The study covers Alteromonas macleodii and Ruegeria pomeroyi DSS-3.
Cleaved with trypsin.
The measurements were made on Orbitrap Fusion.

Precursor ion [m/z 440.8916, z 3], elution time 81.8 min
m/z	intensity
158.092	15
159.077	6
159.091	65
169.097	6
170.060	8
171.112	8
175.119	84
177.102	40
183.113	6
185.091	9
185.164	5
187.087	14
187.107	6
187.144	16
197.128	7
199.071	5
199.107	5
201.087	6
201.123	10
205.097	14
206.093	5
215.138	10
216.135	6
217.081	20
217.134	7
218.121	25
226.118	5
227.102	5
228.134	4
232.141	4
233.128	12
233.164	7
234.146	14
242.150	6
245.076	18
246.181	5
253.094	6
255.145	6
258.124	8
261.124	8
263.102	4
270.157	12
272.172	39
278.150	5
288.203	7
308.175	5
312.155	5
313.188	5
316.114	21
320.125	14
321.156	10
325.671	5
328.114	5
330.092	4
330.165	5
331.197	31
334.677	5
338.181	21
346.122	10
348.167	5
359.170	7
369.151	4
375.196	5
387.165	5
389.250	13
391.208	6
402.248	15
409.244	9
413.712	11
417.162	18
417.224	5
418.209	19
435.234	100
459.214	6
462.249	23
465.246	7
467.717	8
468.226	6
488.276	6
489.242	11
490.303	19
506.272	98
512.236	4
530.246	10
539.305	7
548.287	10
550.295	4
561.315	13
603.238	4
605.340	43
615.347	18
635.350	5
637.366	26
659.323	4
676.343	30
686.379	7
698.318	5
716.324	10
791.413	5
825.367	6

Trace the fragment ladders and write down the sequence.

The precursor ion (m/z 440.8916, charge 3+) has a neutral mass of 1319.653 Da.

y ladder from the C-terminus, baseline water + proton = 19.018:
y1 175.119: +156.101 = R
y2 338.181: +163.062 = Y
y3 435.234: +97.053 = P
y4 506.272: +71.038 = A
y5 605.340: +99.068 = V
y6 791.413: +186.073 = W
Subtracting the last y ion from MH+: 529.25 = residues not identified by this step

For the b series, read from the N-terminus and start from a proton (1.007):
b2 215.138: +214.131 = perhaps L/I + T (order unknown)
b3 330.165: +115.027 = D
b5 530.246: +200.081 = perhaps A + E (order unknown)
b6 716.324: +186.078 = W

These steps get as far as (214.131 Da)D(200.081 Da)WVAPYR, leaving the gaps open.

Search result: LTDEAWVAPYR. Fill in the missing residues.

Gap 214.131 -> LT (214.132)
Gap 200.081 -> EA (200.080)
The peptide's calculated mass is 1319.651 Da.

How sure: 99%
Assigned peaks:
| m/z | ion |
|---|---|
| 175.119 | y1 |
| 338.181 | y2 |
| 435.234 | y3 |
| 218.121 | y3++ |
| 506.272 | y4 |
| 605.340 | y5 |
| 791.413 | y6 |
| 215.138 | b2 |
| 330.165 | b3 |
| 530.246 | b5 |
| 716.324 | b6 |
| 158.092 | y1-NH3 |
| 321.156 | y2-NH3 |
| 417.224 | y3-H2O |
| 418.209 | y3-NH3 |
| 489.242 | y4-NH3 |
| 197.128 | b2-H2O |
| 312.155 | b3-H2O |
| 512.236 | b5-H2O |
| 698.318 | b6-H2O |
| 187.144 | a2 |
| 169.097 | int(AP) |
| 171.112 | int(VA) |
| 199.071 | int(TD-H2O) |
| 201.087 | int(EA) |
| 217.081 | int(TD) |
| 233.128 | int(PY-CO) |
| 245.076 | int(DE) |
| 258.124 | int(AW) |
| 261.124 | int(PY) |
| 316.114 | int(DEA) |
| 328.114 | int(TDE-H2O) |
| 346.122 | int(TDE) |
| 387.165 | int(EAW) |
| 417.162 | int(TDEA) |
| 159.091 | immonium W |